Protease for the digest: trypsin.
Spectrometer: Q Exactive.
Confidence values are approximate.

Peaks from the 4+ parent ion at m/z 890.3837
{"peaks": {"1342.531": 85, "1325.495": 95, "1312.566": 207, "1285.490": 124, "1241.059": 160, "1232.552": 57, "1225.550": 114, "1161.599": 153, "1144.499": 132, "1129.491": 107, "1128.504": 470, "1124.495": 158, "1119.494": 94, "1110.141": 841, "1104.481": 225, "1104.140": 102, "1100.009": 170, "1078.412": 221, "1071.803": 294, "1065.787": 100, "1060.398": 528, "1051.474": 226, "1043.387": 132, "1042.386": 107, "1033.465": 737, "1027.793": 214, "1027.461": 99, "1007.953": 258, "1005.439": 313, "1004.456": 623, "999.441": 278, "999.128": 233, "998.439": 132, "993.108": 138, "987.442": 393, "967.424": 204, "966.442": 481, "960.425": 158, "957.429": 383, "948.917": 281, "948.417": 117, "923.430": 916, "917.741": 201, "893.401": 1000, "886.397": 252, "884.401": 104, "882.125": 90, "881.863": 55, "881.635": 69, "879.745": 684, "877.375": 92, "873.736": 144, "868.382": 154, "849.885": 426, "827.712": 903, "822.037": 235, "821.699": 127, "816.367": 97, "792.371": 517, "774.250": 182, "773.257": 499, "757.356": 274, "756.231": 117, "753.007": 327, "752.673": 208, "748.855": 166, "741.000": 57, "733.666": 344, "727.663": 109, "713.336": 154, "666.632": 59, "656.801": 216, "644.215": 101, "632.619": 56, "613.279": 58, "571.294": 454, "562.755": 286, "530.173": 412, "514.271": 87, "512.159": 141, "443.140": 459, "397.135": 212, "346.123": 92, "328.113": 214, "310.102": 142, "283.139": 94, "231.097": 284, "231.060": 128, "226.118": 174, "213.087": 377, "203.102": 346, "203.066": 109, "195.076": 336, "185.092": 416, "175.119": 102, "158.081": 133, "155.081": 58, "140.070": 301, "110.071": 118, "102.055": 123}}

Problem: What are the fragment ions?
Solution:
  175.119 y1
  514.271 y4
  571.294 y5
  757.356 y7
  886.397 y8
  987.442 y9
  1124.495 y10
  562.755 y10^2
  1225.550 y11
  613.279 y11^2
  656.801 y12^2
  713.336 y13^2
  748.855 y14^2
  792.371 y15^2
  849.885 y16^2
  893.401 y17^2
  957.429 y18^2
  1007.953 y19^2
  1051.474 y20^2
  733.666 y21^3
  1128.504 y22^2
  752.673 y22^3
  1241.059 y24^2
  827.712 y24^3
  879.745 y25^3
  923.430 y26^3
  966.442 y27^3
  1004.456 y28^3
  1033.465 y29^3
  1071.803 y30^3
  1110.141 y31^3
  231.097 b2
  346.123 b3
  1078.412 b9
  868.382 y8-18
  884.401 y17-18^2
  948.417 y18-18^2
  948.917 y18-17^2
  999.441 y19-17^2
  1119.494 y22-18^2
  1232.552 y24-17^2
  213.087 b2-18
  328.113 b3-18
  443.140 b4-18
  530.173 b5-18
  644.215 b6-18
  773.257 b7-18
  1060.398 b9-18
  1342.531 b12-18
  102.055 a1
  203.102 a2
  155.081 internal-GP
  185.092 internal-PS
  203.066 internal-DS
  226.118 internal-PQ
  231.060 internal-DD
  283.139 internal-PQG
  110.071 Imm-H
  753.007 y22^3 isotope

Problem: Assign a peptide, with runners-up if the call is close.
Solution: ETDDSNEMRPQGPSTQSDSALSTHTEGEGPQNR
P(correct): 0.99
Competing matches: none close

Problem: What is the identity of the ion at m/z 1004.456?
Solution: The peak at m/z 1004.456 is assigned to y28^3, which represents the last 28 residues (NEMRPQGPSTQSDSALSTHTEGEGPQNR), charge 3+.

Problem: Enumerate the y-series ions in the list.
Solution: y1, y4, y5, y7, y8, y9, y10, y11, y12, y13, y14, y15, y16, y17, y18, y19, y20, y21, y22, y24, y25, y26, y27, y28, y29, y30 and y31.

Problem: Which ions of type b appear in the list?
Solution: b2, b3 and b9.

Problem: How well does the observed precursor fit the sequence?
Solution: Theory gives m/z 890.3872; the error is then -3.9 ppm.